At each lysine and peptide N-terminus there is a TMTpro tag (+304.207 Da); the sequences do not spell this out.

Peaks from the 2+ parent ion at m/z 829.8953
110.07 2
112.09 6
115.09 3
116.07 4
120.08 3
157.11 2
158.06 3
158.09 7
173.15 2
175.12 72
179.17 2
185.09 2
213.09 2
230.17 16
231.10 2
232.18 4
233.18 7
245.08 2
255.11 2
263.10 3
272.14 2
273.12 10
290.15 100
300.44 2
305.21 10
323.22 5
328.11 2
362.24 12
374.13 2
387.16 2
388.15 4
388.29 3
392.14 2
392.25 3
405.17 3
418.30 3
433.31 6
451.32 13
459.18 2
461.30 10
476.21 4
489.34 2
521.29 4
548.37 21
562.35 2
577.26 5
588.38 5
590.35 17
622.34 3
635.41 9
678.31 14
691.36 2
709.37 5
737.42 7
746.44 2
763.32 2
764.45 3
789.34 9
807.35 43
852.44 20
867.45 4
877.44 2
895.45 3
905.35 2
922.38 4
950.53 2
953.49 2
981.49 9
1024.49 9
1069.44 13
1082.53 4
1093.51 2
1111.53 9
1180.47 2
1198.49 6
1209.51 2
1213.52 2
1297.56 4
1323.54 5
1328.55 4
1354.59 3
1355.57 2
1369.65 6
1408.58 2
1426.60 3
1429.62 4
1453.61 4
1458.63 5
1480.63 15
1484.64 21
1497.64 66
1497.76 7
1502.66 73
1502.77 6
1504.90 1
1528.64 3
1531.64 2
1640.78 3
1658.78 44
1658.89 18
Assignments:
ion	m/z
y1	175.12
y2	290.15
y3	405.17
y4	476.21
y5	577.26
y6	678.31
y7	807.35
y8	922.38
y9	1069.44
y10	1198.49
y11	1297.56
b1	362.24
b2	461.30
b3	590.35
b4	737.42
b5	852.44
b6	981.49
b7	1082.53
b10	1369.65
y1-18	157.11
y1-17	158.09
y2-18	272.14
y2-17	273.12
y3-18	387.16
y3-17	388.15
y4-17	459.18
y7-18	789.34
y8-17	905.35
y10-18	1180.47
a2	433.31
a3	562.35
a6	953.49
precursor	1658.78
int ET-18	213.09
int ET	231.10
int DE	245.08
int FD	263.10
int EFD-18	374.13
int EFD	392.14
immonium R-17	112.09
immonium F	120.08
whole tag	305.21
First choice: GVEFDETTADDR [near certain]
Modifications: only the fixed ones | Elemental formula: C63[13C]7H108N16[15N]2O28 | Organism: Homo sapiens | Neutral mass: 1657.776 Da | Termini: one end was not made by the enzyme | Residues the ladder does not order: none

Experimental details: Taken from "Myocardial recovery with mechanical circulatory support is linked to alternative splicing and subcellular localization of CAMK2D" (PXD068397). Source species: Homo sapiens. The digest was prepared with trypsin. Acquired on Q Exactive HF-X. Fragment peaks have been charge-reduced to 1+ wherever their charge could be determined.